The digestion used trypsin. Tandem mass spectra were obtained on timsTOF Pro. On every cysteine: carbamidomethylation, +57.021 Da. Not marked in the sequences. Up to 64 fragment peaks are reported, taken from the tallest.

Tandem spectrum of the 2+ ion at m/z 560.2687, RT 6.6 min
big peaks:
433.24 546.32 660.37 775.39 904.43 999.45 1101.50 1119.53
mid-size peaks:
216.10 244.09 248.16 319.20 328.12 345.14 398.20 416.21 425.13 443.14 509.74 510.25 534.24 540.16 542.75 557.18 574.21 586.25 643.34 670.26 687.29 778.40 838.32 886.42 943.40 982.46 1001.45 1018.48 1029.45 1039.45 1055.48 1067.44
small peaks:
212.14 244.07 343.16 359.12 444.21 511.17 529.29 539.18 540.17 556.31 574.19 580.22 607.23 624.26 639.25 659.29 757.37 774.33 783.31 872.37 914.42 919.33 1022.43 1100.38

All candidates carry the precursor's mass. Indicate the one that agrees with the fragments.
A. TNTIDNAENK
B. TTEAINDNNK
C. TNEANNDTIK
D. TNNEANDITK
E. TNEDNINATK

Answer: E
Count the b and y ions that match: 5 for A, 2 for B, 6 for C, 6 for D and 14 for E.

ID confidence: confident
Peak annotations: y2 = 248.16, y3 = 319.20, y4 = 433.24, y5 = 546.32, y6 = 660.37, y7 = 775.39, y8 = 904.43, y9 = 1018.48, y9++ = 509.74, b2 = 216.10, b3 = 345.14, b5 = 574.21, b6 = 687.29, b8 = 872.37, y4-NH3 = 416.21, y5-NH3 = 529.29, y6-NH3 = 643.34, y7-H2O = 757.37, y8-H2O = 886.42, y8-NH3++ = 444.21, y9-NH3 = 1001.45, b3-NH3 = 328.12, b4-NH3 = 443.14, b5-NH3 = 557.18, b6-NH3 = 670.26, a6 = 659.29, precursor = 1119.53, internal-NE = 244.09, internal-NED = 359.12, y9++ isotope = 510.25